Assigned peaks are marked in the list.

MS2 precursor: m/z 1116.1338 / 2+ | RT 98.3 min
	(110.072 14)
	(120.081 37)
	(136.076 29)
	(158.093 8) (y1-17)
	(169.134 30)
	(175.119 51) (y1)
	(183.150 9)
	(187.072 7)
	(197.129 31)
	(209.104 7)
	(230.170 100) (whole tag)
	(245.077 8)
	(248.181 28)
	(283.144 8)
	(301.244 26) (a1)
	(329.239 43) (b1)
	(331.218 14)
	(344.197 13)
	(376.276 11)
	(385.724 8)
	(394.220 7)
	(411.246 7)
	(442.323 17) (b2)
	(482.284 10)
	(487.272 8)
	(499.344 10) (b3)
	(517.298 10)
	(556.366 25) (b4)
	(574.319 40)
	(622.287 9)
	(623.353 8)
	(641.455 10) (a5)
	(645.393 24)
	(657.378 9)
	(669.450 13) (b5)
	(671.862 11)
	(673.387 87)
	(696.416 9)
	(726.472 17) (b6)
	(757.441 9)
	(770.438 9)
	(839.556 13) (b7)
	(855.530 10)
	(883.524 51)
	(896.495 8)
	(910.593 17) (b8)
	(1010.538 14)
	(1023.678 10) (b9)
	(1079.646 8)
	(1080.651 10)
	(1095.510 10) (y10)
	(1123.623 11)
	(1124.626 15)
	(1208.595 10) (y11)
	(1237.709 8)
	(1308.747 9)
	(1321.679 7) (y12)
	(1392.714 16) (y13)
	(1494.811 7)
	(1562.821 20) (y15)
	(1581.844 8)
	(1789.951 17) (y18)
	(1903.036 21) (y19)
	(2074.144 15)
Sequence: (+229.16)-VLGGIGIAIISTSQGIMTDR, 0.99
Theoretical neutral mass: 2230.2558 Da
Error: -1.2 ppm
Bonds covered: 11 of 19
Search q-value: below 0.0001
Precursor neutral mass: 2230.253 Da
Order taken from the database: S11-D19
Likely interfering peptide: (+229.16)-TWGVPIPVFYDEESGEALLNAETIAHVR (3+, m/z 1114.91): y3 411.25, y4 482.28, b2 517.30, b3 574.32, b4 673.39, y6 696.42, b5 770.44, b6 883.52, y8 896.50, y9 1010.54, b8 1079.65, y10 1123.62

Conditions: Origin (species): Synechococcus elongatus PCC 7942 = FACHB-805. Recorded for this sample: strain: PCC 7942; method: TMT labelling, nanoLC-MS/MS Q Exactive HF-X, HCD DDA; mixed conditions: uninduced, 2 h induced, 4 h induced degron system (3 replicates each). enzyme=trypsin.